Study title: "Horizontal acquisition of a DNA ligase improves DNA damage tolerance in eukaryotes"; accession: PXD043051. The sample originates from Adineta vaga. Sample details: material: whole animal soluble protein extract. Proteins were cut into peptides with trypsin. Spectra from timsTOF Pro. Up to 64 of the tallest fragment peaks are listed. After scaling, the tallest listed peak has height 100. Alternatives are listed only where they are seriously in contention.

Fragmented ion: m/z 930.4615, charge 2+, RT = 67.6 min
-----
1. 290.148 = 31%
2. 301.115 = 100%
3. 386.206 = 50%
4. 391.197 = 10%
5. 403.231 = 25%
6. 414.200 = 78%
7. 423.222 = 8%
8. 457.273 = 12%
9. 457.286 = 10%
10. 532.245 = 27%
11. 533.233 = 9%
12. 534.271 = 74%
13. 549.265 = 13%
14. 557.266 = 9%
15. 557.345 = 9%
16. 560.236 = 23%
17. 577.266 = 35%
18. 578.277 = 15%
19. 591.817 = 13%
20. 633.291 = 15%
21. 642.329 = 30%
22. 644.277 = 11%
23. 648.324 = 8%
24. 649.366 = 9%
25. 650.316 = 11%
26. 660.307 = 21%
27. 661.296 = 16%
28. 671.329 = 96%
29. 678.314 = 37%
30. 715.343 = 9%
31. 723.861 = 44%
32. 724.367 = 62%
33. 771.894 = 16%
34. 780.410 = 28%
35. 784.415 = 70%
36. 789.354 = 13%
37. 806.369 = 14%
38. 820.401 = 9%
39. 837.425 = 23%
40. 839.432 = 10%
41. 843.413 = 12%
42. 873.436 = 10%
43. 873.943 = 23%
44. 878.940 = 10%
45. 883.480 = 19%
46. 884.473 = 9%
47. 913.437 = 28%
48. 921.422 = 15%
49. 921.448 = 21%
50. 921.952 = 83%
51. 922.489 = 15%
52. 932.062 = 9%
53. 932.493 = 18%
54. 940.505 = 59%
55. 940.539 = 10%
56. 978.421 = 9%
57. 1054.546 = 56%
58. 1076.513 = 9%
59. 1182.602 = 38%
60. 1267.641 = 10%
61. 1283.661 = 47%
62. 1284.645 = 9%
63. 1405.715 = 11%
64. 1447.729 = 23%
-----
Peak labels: y2 290.148, b3 301.115, y3-NH3 386.206, int NLY 391.197, y3 403.231, b4 414.200, y4 534.271, a5 549.265, b5-NH3 560.236, b5 577.266, y10(2+) 591.817, y11(2+) 642.329, a6 650.316, b6-H2O 660.307, y5 671.329, b6 678.314, y12-NH3(2+) 715.343, y12(2+) 723.861, y12(2+) iso1 724.367, y13-NH3(2+) 771.894, y13(2+) 780.410, y6 784.415, b7-NH3 789.354, b7 806.369, y14(2+) 837.425, b15(2+) 843.413, y7 883.480, prec-H2O(2+) 921.448, prec-NH3(2+) 921.952, y8-H2O 922.489, y8 940.505, y9 1054.546, b10 1076.513, y10 1182.602, y11 1283.661
Putative peptide: DANLYTQNGVLHMLDR [0.99]
Modifications: none; Elemental formula: C79H126N24O26S; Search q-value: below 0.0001